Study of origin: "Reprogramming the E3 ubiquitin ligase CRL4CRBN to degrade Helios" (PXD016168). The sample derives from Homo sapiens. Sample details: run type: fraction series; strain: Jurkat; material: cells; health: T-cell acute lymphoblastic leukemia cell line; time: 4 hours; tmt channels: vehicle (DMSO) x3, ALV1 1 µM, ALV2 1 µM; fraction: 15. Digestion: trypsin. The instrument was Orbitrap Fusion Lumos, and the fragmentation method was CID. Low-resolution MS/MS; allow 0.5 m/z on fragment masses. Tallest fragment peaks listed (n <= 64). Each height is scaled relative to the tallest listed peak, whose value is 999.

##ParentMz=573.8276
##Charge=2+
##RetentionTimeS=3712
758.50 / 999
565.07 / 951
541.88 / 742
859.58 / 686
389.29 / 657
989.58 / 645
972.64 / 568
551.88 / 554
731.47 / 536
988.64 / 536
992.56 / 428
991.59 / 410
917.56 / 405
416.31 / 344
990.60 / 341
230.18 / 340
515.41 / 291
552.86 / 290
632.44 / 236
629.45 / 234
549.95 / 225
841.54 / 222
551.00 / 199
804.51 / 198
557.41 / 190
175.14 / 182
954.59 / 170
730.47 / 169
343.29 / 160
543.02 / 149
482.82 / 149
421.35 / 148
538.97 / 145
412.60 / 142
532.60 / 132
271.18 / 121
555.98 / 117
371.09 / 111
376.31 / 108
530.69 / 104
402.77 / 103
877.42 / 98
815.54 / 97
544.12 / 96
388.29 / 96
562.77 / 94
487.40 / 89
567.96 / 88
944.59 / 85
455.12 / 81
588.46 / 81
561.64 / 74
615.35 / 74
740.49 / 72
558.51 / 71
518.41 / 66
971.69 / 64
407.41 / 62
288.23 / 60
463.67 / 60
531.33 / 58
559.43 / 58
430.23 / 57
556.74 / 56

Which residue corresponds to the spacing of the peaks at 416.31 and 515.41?
The gap equals 99.10 and corresponds to valine (V), which has a residue mass of 99.07.

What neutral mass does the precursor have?
1145.641 Da, the result of (m/z minus 1.00728) times 2.

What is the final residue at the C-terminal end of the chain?
The residue is arginine (R).

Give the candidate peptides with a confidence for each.
[TMT6plex]-WVNETLR, 99%

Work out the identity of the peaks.
y1+ = 175.14, y2+ = 288.23, a1+ = 388.29, y3+ = 389.29, b1+ = 416.31, a2+ = 487.40, b2+ = 515.41, y4+ = 518.41, precursor-H2O++ = 565.07, y5-NH3+ = 615.35, b3+ = 629.45, y5+ = 632.44, a4+ = 730.47, y6+ = 731.47, b4-H2O+ = 740.49, b4+ = 758.50, b5-H2O+ = 841.54, b5+ = 859.58, a6+ = 944.59, b6-H2O+ = 954.59, b6+ = 972.64